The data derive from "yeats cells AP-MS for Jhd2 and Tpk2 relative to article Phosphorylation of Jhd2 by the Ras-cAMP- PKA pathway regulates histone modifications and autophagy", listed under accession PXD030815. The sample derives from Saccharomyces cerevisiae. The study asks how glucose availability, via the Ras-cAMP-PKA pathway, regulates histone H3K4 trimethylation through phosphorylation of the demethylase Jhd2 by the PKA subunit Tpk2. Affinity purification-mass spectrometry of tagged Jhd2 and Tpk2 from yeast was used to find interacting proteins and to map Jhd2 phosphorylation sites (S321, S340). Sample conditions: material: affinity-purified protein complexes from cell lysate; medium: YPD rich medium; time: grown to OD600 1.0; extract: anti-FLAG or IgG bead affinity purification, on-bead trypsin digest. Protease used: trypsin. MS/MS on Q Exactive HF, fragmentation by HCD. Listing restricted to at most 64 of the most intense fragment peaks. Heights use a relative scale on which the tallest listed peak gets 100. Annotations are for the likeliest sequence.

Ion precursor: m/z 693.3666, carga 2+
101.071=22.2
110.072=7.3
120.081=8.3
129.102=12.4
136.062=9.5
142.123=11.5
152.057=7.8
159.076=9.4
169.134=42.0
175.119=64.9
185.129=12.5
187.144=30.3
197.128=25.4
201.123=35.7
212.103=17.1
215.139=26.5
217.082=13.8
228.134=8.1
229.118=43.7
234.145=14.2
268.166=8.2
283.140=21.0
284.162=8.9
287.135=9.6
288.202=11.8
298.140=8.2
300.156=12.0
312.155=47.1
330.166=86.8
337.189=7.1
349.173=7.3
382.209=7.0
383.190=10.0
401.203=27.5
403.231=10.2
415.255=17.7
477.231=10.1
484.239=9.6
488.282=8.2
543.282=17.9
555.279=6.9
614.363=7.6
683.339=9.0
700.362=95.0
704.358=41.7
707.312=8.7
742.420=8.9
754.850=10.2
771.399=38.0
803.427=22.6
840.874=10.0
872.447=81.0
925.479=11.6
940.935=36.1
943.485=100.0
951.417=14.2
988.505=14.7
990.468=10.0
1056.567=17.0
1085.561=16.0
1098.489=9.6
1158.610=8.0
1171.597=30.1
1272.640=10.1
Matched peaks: 175.119: y(1), 185.129: internal-IA, 187.144: a(2), 197.128: b(2)-H2O, 201.123: internal-DI-CO, 215.139: b(2), 217.082: internal-TD, 229.118: internal-DI, 298.140: internal-PAE, 300.156: internal-DIA, 312.155: b(3)-H2O, 330.166: b(3), 401.203: internal-TDIA, 403.231: y(3), 683.339: y(6)-NH3, 700.362: y(6), 771.399: y(7), 872.447: y(8), 925.479: y(9)-H2O, 943.485: y(9), 1056.567: y(10), 1171.597: y(11), 1272.640: y(12)
Candidates:
1. ITDIATAPAEIDR (confidence 99%)
Modifications: none
Calculated mass: 1384.7198 Da
Backbone bonds with an ion: 9 of 12
Cleavage: one end was not made by the enzyme
Order not shown by the fragments: P8-E10, I11-D12